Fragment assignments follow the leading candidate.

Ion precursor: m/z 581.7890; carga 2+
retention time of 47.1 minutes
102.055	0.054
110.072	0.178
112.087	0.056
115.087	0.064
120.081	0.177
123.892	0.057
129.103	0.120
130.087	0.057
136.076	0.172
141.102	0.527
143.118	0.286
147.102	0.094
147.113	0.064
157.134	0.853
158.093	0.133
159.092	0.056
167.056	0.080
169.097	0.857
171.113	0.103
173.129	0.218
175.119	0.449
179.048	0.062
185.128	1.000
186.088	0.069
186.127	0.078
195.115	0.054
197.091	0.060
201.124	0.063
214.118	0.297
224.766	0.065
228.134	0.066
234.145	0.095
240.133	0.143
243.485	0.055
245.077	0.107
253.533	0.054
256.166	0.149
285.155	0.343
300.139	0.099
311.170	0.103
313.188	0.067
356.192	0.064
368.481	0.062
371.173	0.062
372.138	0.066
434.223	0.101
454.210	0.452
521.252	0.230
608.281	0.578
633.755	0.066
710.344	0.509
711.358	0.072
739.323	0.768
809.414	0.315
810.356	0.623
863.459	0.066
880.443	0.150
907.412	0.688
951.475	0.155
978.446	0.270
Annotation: 175.12 y1, 434.22 y4, 521.25 y5, 608.28 y6, 739.32 y7, 810.36 y8, 907.41 y9, 454.21 y9^2, 978.45 y10, 185.13 b2, 256.17 b3, 158.09 y1-NH3, 157.13 a2, 141.10 internal AP-CO, 169.10 internal AP, 240.13 internal APA, 300.14 internal PAM, 371.17 internal APAM, 112.09 imm. R-NH3
Peptide candidates:
  AIAPAMSSMAGR: very high, 99%
Mods: none
Elemental formula: C47H83N15O15S2
Calculated mass: 1161.5634 Da
Matched intensity: 62%
Neutral mass: 1161.563 Da

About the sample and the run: The sample comes from Chlamydomonas reinhardtii. Sample details: strain: 21gr (CC-1690, mt+); genotype: wild type; material: cilia. Proteins were cut into peptides with trypsin. These are HCD spectra acquired on Q Exactive HF.